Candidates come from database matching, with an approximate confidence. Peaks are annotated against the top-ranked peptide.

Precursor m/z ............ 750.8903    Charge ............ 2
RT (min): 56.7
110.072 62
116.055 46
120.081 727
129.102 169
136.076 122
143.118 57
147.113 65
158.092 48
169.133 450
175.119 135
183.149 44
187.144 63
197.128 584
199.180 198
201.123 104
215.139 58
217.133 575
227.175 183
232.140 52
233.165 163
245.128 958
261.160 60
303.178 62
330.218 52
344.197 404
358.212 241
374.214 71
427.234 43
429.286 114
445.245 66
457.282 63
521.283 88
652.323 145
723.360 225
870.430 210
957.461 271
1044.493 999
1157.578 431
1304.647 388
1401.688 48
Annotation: 175.119: y1 | 232.140: y2 | 303.178: y3 | 374.214: y4 | 521.283: y5 | 652.323: y6 | 723.360: y7 | 870.430: y8 | 957.461: y9 | 1044.493: y10 | 1157.578: y11 | 1304.647: y12 | 1401.688: y13 | 197.128: b2 | 344.197: b3 | 457.282: b4 | 158.092: y1-17 | 169.133: a2 | 429.286: a4 | 201.123: int(IS) | 217.133: int(PF-28) | 233.165: int(FI-28) | 245.128: int(PF) | 261.160: int(FI) | 358.212: int(PFI) | 445.245: int(PFIS) | 120.081: immonium F
Peptide call: VPFISSFAMFAAGR
Estimated confidence: secure, 99%
Runners-up: none
Modifications: none
Chemical formula: C71H105N17O17S
Calculated monoisotopic mass: 1499.7595 Da
Precursor error: +4.4 ppm
Intensity explained: 87%
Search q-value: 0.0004
Order taken from the database: none

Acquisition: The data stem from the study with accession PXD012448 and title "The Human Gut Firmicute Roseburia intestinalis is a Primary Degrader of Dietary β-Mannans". The origin of the sample is Roseburia intestinalis L1-82. Recorded for this sample: strain: L1-82; genome: PRJNA30005; medium: YCFA with 0.5% acetylated galactoglucomannan; time: mid-exponential phase. Peptides were generated by digestion with trypsin. Which instrument and fragmentation? Q Exactive and HCD.